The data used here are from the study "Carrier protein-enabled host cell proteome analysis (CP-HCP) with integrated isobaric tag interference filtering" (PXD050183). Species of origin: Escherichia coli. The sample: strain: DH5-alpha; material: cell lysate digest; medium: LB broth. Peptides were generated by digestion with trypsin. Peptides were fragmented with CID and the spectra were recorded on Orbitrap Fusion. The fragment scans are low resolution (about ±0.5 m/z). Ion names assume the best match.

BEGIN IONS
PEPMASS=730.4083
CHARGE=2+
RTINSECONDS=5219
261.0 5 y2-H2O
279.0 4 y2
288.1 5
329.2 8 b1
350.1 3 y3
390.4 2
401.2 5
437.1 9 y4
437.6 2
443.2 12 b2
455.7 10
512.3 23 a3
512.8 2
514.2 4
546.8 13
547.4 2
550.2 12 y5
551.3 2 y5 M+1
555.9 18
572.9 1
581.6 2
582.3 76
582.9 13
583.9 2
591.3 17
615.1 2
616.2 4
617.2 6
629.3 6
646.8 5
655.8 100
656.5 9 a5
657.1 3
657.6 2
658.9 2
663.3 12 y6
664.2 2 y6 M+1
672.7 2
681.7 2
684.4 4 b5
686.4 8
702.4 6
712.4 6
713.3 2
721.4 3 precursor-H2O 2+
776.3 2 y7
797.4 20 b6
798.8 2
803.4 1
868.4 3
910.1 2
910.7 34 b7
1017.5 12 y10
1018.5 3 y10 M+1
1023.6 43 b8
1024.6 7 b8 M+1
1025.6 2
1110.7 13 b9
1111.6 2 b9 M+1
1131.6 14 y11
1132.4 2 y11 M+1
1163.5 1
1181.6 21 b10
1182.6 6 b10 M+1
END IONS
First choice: [TMT6plex]-VNPGSIILSAEM - confident, 99%
Mods: a TMT 6/10/11-plex tag on the N-terminus
Formula: C61[13C]4H111N14[15N]O20S
Mass error: +4.5 ppm
Matched intensity: 46%
Bonds covered: 8 of 11
From protein: Isocitrate dehydrogenase [NADP] (icd, P08200)
Organism: Escherichia coli
Measured neutral mass: 1458.802 Da
Peptide ends: one end was not made by the enzyme
Stretches of unproven order: P3-S5, E11-M12